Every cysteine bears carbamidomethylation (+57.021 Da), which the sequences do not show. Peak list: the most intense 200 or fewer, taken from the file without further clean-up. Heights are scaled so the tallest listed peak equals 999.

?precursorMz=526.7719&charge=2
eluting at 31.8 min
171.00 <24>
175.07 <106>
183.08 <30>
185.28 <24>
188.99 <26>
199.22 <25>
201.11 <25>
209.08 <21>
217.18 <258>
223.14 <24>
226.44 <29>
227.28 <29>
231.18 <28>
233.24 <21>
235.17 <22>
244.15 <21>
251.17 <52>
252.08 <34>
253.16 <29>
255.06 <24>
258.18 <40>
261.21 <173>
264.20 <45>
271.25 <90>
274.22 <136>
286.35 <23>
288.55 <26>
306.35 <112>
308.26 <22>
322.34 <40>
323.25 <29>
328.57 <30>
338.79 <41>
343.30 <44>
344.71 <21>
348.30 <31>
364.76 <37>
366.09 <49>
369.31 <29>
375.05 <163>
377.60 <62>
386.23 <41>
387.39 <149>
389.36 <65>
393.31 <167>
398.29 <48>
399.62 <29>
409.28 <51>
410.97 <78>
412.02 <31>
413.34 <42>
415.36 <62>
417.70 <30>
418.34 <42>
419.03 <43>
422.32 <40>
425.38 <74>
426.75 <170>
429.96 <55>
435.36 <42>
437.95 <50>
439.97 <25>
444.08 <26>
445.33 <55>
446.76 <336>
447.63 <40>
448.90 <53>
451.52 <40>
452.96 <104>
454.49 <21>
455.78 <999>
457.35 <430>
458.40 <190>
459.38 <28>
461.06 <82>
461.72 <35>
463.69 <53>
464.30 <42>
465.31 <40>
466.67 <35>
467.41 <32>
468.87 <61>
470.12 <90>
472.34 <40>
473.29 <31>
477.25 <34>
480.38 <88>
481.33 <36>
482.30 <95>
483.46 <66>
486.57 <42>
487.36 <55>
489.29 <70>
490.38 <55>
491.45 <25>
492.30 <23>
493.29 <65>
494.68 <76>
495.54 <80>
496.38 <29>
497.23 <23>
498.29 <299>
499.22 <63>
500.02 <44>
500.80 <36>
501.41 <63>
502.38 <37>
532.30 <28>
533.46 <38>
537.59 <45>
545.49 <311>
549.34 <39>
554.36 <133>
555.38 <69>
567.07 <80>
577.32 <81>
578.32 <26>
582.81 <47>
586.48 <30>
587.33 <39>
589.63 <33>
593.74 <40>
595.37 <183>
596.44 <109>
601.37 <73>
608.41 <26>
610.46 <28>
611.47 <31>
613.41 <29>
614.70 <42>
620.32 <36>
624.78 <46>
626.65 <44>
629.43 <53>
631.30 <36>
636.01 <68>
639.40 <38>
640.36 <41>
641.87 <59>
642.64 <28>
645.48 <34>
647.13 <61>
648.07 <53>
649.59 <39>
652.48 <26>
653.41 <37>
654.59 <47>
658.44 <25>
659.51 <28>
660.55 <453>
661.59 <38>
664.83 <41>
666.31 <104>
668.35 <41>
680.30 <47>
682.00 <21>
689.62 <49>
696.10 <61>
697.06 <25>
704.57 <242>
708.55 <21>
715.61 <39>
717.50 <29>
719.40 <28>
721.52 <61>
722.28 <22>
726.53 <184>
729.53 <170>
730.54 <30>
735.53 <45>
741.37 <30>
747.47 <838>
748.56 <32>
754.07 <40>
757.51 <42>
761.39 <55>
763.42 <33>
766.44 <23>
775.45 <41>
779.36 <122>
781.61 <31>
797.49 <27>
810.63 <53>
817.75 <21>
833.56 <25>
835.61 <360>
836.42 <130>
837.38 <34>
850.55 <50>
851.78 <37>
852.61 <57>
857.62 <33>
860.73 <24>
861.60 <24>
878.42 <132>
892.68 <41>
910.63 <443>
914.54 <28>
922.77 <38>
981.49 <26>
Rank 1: AAYSDSALVR, firm, 99%
Monoisotopic mass: 1051.5298 Da
Error: -0.5 ppm
Explained intensity: 32%
Cleavages seen: 8 of 9
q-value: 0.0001
Neutral mass: 1051.529 Da
Marked peaks: 455.78: y8++, 747.47: y7, 660.55: y6, 910.63: y8, 545.49: y5, 458.40: y4, 595.37: b6, 729.53: y7-H2O, 393.31: b4, 387.39: y3, 274.22: y2, 878.42: b9, 779.36: b8, 306.35: b3, 666.31: b7, 577.32: b6-H2O, 661.59: y6 13C, 748.56: y7 13C, 459.38: y4 13C, 578.32: b6-H2O 13C

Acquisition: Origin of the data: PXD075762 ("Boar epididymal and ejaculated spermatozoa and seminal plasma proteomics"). The sample was taken from Sus scrofa domesticus. Sample details: strain: Pietrain; material: epididymal spermatozoa; health: mature fertile; fraction: gel band 14; extract: SDS extraction, SDS-PAGE in-gel tryptic digest. Proteins were digested with trypsin. Instrument and fragmentation method: LTQ Orbitrap Velos, CID. Fragment tolerance: 0.5 m/z.